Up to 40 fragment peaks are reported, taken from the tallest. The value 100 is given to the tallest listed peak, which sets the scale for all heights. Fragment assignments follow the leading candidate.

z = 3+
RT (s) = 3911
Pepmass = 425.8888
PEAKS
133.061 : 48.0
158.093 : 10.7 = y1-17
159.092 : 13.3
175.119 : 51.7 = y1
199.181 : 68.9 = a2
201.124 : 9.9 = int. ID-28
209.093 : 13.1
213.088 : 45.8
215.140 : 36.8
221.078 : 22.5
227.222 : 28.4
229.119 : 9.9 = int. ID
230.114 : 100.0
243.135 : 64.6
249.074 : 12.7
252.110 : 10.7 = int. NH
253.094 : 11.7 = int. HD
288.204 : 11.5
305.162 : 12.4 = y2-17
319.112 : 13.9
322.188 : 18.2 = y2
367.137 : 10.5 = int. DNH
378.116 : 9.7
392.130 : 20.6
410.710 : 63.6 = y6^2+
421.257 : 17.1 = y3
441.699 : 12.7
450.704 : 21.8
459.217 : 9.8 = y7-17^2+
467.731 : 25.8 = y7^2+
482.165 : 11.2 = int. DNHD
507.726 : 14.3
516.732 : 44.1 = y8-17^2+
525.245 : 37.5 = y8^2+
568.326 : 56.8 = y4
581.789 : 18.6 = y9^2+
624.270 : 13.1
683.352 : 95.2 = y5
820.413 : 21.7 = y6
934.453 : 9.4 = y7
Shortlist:
  LIDNHDFVFR: 99%
Monoisotopic mass: 1274.6408 Da
Matched intensity: 55%
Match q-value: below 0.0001
Protein match: CMP-N-acetylneuraminate-beta-galactosamide- alpha-2,3-sialyltransferase 2 isoform X1 (LOC100334439, A0AC58HZU2)
Organism: Danio rerio
Order not fixed by the main ion series: none

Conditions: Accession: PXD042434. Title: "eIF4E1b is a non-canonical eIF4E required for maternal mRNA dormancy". In terms of species, the sample is from Danio rerio. enzyme=trypsin. Frag. method: HCD.